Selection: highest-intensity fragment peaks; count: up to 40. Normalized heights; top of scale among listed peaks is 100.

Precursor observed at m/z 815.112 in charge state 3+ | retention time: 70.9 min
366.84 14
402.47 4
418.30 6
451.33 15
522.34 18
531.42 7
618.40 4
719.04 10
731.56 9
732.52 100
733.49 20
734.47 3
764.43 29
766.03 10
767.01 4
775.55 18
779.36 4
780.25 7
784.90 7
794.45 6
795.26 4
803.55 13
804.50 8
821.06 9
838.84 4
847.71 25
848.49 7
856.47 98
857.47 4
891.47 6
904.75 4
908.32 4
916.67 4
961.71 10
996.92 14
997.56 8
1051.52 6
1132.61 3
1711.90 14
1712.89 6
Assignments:
451.33 → y1
522.34 → y2
732.52 → y4
366.84 → y4 2+
803.55 → y5
402.47 → y5 2+
916.67 → y6
418.30 → b1
531.42 → b2
804.50 → b5
891.47 → b6
1051.52 → b7
764.43 → b11 2+
821.06 → b12 2+
1711.90 → b13
961.71 → b15 2+
996.92 → b16 2+
847.71 → b13-H2O 2+ or y13-NH3 2+
1712.89 → b13 iso1
Candidates:
1. [TMTpro]-IISN[Deamidated]ASC[Carbamidomethyl]TTNC[Carbamidomethyl]LAPLAK[TMTpro] (prob. 98%)
Chemical formula: C92[13C]14H181N23[15N]4O33S2
Calculated mass: 2442.3108 Da
Matched intensity: 56%
Cleavages seen: 10 of 16
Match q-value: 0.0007
Measured neutral mass: 2442.314 Da
Residues the ladder does not order: S3-A5, T8-C11, P14-L15

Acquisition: This one is from Homo sapiens. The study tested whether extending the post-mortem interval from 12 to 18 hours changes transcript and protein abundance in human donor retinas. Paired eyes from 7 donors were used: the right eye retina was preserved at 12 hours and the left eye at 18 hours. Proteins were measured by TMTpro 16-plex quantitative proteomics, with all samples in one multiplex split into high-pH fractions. Sample conditions: material: retina (macular punch inferior to fovea); mixed in multiplex: post-mortem interval 12 h and 18 h, 7 donors; fraction: high pH fraction 30% acetonitrile. The digesting enzyme was trypsin. Spectra were acquired by CID fragmentation; the instrument was Orbitrap Eclipse. Fragment masses are of low resolution, good to about 0.5 m/z.